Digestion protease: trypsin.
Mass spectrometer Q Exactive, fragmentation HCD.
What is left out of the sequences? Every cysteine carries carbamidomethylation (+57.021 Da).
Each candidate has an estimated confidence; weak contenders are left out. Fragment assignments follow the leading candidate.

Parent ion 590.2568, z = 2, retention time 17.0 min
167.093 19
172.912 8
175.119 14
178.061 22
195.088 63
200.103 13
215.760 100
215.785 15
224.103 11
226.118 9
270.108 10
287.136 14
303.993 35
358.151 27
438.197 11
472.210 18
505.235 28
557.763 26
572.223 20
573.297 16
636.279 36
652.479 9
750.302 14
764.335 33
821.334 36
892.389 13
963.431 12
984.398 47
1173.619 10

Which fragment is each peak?
  175.12 y1
  505.24 y4
  636.28 y5
  764.34 y6
  892.39 y7
  963.43 y8
  287.14 y2-NH3
  270.11 b3-H2O

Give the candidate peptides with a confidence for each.
ESAQQMSNER
Reliability: 99%

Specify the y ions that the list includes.
y1, y4, y5, y6, y7 and y8.

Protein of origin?
Protein FAM177A1 (FAM177A1, A6QLZ5), residues 27 to 36 (shared; other genes: 1).

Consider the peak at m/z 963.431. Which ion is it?
Identity of m/z 963.431: y8 - the last 8 residues (AQQMSNER), charge 1+.

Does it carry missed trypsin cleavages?
None were missed.